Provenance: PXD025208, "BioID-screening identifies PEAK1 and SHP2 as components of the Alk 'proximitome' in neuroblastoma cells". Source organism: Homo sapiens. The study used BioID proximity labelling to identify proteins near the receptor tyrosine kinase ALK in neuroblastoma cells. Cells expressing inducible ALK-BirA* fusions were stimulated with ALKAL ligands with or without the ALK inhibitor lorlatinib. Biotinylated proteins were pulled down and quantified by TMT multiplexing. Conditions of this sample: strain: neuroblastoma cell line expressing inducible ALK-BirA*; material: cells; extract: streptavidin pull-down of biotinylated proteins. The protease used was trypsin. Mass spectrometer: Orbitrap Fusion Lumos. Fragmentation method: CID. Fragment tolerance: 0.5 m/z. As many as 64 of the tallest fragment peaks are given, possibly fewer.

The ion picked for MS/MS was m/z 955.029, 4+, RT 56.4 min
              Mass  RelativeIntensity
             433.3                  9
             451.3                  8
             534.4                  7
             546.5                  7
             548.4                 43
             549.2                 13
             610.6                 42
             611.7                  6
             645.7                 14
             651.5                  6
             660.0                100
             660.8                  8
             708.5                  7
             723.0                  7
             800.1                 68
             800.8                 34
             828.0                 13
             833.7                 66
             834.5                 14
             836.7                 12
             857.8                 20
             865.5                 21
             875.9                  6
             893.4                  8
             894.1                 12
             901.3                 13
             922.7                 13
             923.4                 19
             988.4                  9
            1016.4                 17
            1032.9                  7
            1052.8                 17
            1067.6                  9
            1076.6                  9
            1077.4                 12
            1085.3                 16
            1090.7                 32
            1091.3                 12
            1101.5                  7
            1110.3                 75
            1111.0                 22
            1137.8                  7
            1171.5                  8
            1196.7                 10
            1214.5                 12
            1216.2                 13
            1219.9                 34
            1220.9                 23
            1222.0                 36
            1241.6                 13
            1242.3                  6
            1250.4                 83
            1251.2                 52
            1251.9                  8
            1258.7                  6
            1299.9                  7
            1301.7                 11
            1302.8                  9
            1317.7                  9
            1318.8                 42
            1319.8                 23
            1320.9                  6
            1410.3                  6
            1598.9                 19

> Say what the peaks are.
451.3 -> y1+ +K(tmtpro), 548.4 -> y2+ +P, 1067.6 -> y4+ +SK(tmtpro), 534.4 -> y4++, 651.5 -> y6++ +SF, 1598.9 -> y9+ +PSI, 800.1 -> y9++, 1016.4 -> y13++, 1137.8 -> y15++ +EN, 1250.4 -> y17++ +PQ, 833.7 -> y17+++, 1299.9 -> y18++ +V, 865.5 -> b2+ +(tmtpro)-QK(tmtpro), 1090.7 -> b4+ +PQ, 1219.9 -> b5+ +E, 610.6 -> b5++, 1318.8 -> b6+ +V, 660.0 -> b6++, 894.1 -> b10++, 922.7 -> b11++ +G, 988.4 -> b12++ +M, 1052.8 -> b13++ +E, 1110.3 -> b14++ +D, 1258.7 -> b17++ +PSI, 1196.7 -> y5-H2O+, 1410.3 -> b20-H2O++, 1301.7 -> y6+ or b6-NH3+, 549.2 -> y2+ iso1, 1220.9 -> b5+ iso1, 1319.8 -> b6+ iso1

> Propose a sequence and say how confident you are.
  (tmtpro)-QK(tmtpro)PQEVPQENGMEDPSISFSK(tmtpro)PK(tmtpro) (prob. 99%)